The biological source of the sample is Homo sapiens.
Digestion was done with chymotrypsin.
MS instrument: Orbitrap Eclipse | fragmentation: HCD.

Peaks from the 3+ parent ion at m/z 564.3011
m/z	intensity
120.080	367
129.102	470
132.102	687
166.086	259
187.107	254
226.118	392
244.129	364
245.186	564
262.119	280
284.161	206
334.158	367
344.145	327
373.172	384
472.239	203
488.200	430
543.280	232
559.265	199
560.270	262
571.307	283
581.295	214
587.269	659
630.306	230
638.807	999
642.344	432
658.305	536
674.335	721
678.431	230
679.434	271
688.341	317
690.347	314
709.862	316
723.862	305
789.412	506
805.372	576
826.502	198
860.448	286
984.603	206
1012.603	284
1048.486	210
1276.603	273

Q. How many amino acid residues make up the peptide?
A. Number of residues: 15.

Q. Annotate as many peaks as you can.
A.
- 120.080: F immonium
- 132.102: y1
- 226.118: b2-H2O
- 244.129: b2
- 245.186: y2
- 344.145: EDV internal
- 373.172: b3
- 472.239: KEDV internal
- 488.200: b4
- 581.295: b10++
- 587.269: b5
- 630.306: a6
- 638.807: b11++
- 658.305: b6
- 688.341: b12++
- 723.862: b13++
- 805.372: b7
- 1048.486: b9
- 1276.603: b11

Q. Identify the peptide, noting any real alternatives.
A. DKEDVAFKDLDVAIL - 99%